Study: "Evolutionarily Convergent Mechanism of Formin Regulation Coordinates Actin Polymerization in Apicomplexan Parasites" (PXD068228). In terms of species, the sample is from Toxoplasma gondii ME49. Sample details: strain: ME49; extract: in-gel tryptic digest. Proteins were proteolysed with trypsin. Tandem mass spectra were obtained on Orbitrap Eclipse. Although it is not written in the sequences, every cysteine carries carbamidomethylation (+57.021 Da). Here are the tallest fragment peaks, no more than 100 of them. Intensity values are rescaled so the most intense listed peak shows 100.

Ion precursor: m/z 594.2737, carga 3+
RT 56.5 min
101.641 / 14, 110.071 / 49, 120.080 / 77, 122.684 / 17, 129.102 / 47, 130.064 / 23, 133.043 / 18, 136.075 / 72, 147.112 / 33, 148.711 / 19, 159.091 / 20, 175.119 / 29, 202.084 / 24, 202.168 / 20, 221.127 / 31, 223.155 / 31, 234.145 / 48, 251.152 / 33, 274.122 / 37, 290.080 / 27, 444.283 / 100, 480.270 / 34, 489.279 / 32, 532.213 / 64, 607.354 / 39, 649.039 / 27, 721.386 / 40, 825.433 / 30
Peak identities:
- y4, 444.283
- Y immonium, 136.075
- b4, 532.213
- y2, 234.145
- y1-H2O, 129.102
- y6, 721.386
- y5, 607.354
- b2, 274.122
- y1, 147.112
- int. CE, 290.080
- C(cam) immonium, 133.043
Proposed sequence: ICEELGDNENYPLSK (99%)
PTMs: only the fixed ones
Elemental formula: C75H117N19O29S
Calculated mass: 1779.7985 Da
Error: +0.4 ppm
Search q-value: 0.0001
From protein: Ubiquitin, putative (TGME49_248460, A0A125YL83)
Protein positions: 134-148
Protein's organism: Toxoplasma gondii
Neutral mass: 1779.799 Da